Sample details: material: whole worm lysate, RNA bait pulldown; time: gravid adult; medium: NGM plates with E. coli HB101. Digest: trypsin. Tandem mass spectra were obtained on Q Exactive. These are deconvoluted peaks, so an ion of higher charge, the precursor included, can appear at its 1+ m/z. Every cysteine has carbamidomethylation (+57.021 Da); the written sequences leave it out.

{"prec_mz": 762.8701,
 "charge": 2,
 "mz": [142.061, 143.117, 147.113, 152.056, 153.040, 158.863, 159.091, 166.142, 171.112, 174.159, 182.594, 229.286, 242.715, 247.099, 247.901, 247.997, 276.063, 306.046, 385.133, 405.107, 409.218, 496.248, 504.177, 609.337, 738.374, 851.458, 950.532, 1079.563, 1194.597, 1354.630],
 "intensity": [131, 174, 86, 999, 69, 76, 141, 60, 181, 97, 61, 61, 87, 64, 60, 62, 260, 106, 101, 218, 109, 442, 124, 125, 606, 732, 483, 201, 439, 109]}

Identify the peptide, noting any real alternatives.
GLCDQ(+0.98)VIELSAYR 99%

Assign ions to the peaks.
y7 at 851.46, y6 at 738.37, y8 at 950.53, y4 at 496.25, y10 at 1194.60, CD internal at 276.06, CDQ(+0.98) internal at 405.11, y9 at 1079.56, b2 at 171.11, a2 at 143.12, y5 at 609.34, CDQ(+0.98)V internal at 504.18, y11 at 1354.63, y3 at 409.22

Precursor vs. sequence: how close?
Compared with the calculated m/z (762.8718), the error amounts to -2.2 ppm.

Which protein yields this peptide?
Nop domain-containing protein (nol-58, O45012), residues 254 to 266.

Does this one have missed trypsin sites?
Zero missed sites.